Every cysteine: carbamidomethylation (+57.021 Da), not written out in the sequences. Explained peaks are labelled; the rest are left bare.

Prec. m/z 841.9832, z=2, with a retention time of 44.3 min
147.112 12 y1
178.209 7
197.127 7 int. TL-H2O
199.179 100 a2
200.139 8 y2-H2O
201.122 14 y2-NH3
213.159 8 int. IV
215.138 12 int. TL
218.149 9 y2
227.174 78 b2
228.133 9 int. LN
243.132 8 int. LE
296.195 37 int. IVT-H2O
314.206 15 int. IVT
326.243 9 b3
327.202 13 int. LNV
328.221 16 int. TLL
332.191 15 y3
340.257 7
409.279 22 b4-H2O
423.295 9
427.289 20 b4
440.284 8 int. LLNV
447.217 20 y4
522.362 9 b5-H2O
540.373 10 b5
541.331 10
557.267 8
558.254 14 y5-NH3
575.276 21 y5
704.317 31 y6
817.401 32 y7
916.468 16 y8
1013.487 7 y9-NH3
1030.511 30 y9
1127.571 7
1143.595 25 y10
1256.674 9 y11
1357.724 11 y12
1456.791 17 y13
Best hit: IIVTLLNVLEQN[+0.9840]NAK [90%] or IIVTLLNVLEQNN[+0.9840]AK [10%]
These differ only in where the modification sits.
Modified residues: deamidation on N12 | Theoretical neutral mass: 1681.9614 Da | Error: -5.7 ppm | Cleavages seen: 13 of 14 | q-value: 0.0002 | Taxon: Flavobacterium johnsoniae | Order not shown by the fragments: none

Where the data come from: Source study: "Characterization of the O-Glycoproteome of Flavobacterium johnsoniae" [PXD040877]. Sample: Flavobacterium johnsoniae UW101. Recorded for this sample: strain: UW101; material: soluble fraction; extract: SDS-PAGE gel bands, trypsin digest. The protease used was trypsin. Mass spectrometer used: Orbitrap Fusion Lumos.